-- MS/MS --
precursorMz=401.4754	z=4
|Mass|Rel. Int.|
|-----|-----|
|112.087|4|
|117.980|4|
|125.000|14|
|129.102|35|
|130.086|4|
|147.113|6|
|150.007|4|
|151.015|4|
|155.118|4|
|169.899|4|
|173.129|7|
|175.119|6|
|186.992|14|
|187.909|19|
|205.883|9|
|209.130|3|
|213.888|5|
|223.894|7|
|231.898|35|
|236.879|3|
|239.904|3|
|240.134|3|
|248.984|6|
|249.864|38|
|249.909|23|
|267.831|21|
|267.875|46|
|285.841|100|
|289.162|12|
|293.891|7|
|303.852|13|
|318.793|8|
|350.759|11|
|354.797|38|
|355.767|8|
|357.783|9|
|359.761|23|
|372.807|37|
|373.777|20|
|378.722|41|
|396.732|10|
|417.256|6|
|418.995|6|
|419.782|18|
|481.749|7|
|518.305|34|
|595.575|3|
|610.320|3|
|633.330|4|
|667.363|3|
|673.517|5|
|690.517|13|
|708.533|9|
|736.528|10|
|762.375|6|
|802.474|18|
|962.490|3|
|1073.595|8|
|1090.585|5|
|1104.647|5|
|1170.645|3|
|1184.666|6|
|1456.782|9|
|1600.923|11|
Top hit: KAALEKSLEDTKNR (0.90)
Molecular formula: C67H119N21O24
Backbone bonds with an ion: 9 of 13
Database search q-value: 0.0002
Protein: Keratin, type I cytoskeletal 9 (KRT9, P35527)
Protein positions: 391-404
Species: Homo sapiens
Observed mass: 1601.872 Da
Residues whose order the peaks leave open: K1-L4, S7-L8
Interpreted peaks: 175.119 (y1), 289.162 (y2), 417.256 (y3), 209.130 (y3^2), 518.305 (y4), 633.330 (y5), 762.375 (y6), 962.490 (y8), 481.749 (y8^2), 1090.585 (y9), 610.320 (y10^2), 1456.782 (y13-H2O), 112.087 (immonium R-NH3)

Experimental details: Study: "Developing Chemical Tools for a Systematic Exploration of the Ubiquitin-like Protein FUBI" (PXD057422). The sample was prepared from Homo sapiens. Sample details: strain: HEK293T; material: cell lysate pulldown; extract: neutravidin affinity pulldown. The enzyme used for digestion was trypsin. These spectra were measured on Orbitrap Exploris 480. Charge deconvolution was applied to those fragments whose charge was readable.